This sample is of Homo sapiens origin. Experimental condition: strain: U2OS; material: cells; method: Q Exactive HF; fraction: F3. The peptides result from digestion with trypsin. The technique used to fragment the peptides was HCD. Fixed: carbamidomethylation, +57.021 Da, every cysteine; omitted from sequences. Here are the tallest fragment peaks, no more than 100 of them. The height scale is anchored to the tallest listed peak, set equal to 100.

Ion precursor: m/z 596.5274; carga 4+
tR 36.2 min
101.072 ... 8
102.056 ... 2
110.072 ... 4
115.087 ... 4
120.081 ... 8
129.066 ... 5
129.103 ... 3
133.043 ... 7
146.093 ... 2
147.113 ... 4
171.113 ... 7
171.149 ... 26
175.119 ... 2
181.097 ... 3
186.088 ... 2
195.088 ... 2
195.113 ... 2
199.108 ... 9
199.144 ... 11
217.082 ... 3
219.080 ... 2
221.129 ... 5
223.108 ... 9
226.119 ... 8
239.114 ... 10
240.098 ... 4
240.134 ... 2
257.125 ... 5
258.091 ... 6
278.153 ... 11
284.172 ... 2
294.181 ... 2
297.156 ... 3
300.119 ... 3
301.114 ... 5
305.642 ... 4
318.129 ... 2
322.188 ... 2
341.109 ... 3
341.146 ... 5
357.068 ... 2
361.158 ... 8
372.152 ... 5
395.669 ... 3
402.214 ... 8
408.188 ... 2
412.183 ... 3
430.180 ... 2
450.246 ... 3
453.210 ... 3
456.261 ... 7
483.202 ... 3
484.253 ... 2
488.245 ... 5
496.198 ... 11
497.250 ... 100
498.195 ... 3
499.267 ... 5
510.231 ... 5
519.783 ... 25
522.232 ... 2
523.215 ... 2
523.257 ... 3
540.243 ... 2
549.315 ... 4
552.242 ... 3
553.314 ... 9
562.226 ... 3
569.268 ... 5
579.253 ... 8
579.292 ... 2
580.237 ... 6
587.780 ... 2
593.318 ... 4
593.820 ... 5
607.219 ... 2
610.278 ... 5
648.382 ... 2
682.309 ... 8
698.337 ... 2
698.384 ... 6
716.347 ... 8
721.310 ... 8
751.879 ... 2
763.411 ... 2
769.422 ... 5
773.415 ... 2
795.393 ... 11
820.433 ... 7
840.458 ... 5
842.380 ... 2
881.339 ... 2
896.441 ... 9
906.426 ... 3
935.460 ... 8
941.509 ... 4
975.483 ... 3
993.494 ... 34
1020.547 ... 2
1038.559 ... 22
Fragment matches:
mz,ion
147.113,y1
284.172,y2
484.253,y4
698.384,y6
769.422,y7
840.458,y8
941.509,y9
1038.559,y10
519.783,y10 2+
593.318,y11 2+
751.879,y14 2+
239.114,b2
496.198,b4
721.310,b6
361.158,b6 2+
881.339,b7
129.103,y1-H2O
1020.547,y10-H2O
300.119,int SET-H2O
318.129,int SET
483.202,int PCPQ
101.072,immonium Q
102.056,immonium E
110.072,immonium H
120.081,immonium F
133.043,immonium C(cam)
593.820,y11 2+ M+1
Likeliest peptide: THPCPQCSETFPTAATLEAHK
Chance of being right: 0.99
Elemental formula: C101H155N29O34S2
Monoisotopic mass: 2382.0733 Da
Precursor error: +3.0 ppm
Matched intensity: 26%
Bonds covered: 13 of 20
From protein: Transcription factor E4F1 (E4F1, Q66K89)
Observed mass: 2382.080 Da
Residues the ladder does not order: T1-H2, P3-C4, P5-Q6, S8-T10, T16-L17, E18-A19